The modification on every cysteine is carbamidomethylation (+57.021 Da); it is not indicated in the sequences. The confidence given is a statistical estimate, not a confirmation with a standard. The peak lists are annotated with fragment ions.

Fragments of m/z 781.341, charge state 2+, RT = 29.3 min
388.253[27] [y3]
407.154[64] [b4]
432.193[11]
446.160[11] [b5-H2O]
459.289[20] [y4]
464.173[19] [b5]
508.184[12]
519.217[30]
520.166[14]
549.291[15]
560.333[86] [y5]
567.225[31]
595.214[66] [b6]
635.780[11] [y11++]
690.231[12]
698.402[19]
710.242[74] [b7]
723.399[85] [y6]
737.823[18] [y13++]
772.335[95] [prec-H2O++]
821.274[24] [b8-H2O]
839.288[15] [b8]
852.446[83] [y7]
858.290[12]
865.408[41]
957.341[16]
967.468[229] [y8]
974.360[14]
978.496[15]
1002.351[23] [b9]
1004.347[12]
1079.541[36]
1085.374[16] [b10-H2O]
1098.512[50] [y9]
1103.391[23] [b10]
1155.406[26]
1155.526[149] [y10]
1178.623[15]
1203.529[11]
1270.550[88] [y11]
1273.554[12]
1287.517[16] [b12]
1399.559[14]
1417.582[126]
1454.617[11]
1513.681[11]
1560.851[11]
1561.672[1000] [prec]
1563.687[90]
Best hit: SGFDGMDEYTALQK (firm, 99%)
PTMs: none
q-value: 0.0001
Protein match: Plasma membrane ATPase (PDIGIT_LOCUS4221, A0A9W4U9B9)
Taxon: Periconia digitata
Observed mass: 1560.667 Da

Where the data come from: The sample was sourced from Periconia digitata. Digestion was done with trypsin. The instrument in this experiment was timsTOF Pro.